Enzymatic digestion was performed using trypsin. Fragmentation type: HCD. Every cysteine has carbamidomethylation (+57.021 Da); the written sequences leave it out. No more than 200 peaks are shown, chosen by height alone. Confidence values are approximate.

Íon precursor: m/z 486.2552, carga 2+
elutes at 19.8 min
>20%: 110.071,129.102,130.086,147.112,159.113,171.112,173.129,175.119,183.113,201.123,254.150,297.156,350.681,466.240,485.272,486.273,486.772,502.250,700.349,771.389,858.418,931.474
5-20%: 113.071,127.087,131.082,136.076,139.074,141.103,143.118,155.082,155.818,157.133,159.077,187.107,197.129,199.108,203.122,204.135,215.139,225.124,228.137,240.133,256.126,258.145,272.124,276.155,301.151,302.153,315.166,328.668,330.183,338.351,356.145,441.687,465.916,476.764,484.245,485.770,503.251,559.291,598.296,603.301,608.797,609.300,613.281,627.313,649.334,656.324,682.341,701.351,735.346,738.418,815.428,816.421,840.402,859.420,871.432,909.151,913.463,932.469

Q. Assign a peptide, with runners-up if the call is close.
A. ISAPTPEEK
Estimated confidence: firm

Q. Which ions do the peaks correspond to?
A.
147.112  y1
276.155  y2
502.250  y4
603.301  y5
700.349  y6
350.681  y6²⁺
771.389  y7
858.418  y8
201.123  b2
129.102  y1-H2O
130.086  y1-NH3
258.145  y2-H2O
484.245  y4-H2O
682.341  y6-H2O
840.402  y8-H2O
183.113  b2-H2O
254.150  b3-H2O
173.129  a2
131.082  int(SA-CO)
159.077  int(SA)
171.112  int(PT-CO)
199.108  int(PT)
356.145  int(PEE)
503.251  y4+i
701.351  y6+i
859.420  y8+i